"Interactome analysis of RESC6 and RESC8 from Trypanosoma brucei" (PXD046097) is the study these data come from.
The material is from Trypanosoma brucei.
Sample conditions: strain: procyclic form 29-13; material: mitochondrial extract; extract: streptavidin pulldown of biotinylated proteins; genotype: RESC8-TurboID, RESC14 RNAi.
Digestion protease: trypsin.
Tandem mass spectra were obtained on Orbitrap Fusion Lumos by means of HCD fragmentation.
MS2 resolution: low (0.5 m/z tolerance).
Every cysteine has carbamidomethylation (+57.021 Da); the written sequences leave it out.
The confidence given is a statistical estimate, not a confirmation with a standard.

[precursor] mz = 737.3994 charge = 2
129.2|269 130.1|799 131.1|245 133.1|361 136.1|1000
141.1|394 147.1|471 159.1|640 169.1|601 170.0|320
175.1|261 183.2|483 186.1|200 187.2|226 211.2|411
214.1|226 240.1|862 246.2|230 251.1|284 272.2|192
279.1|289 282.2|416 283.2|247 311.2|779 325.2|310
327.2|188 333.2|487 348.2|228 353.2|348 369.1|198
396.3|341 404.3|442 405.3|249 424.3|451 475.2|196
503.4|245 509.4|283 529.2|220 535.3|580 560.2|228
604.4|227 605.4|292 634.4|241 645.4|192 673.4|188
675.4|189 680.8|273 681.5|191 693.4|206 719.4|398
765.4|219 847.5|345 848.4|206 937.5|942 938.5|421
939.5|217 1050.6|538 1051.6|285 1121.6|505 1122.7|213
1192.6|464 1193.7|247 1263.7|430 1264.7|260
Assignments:
y1 +K 147.1
y2 +V 246.2
y3 +S 333.2
y4 +A 404.3
y5 +M 535.3
y6 +V 634.4
y7 +M 765.4
y9 +GD 937.5
y10 +L 1050.6
y11 +A 1121.6
y12 +A 1192.6
y13 +A 1263.7
y14++ +P 680.8
b2 +LP 211.2
b3 +A 282.2
b4 +A 353.2
b5 +A 424.3
y1-H2O 129.2
a2 183.2
a5 396.3
a6 509.4
y9 isotope 938.5
y10 isotope 1051.6
y11 isotope 1122.7
y12 isotope 1193.7
y13 isotope 1264.7
Leading candidate: LPAAALGDMVMASVK [confident]
Modified residues: none | Molecular formula: C64H112N16O19S2 | Calculated monoisotopic mass: 1472.7731 Da | Precursor error: +7.6 ppm | Intensity explained: 45% | Backbone bonds with an ion: 13 of 14 | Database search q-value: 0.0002 | Organism: Trypanosoma brucei | Neutral mass: 1472.784 Da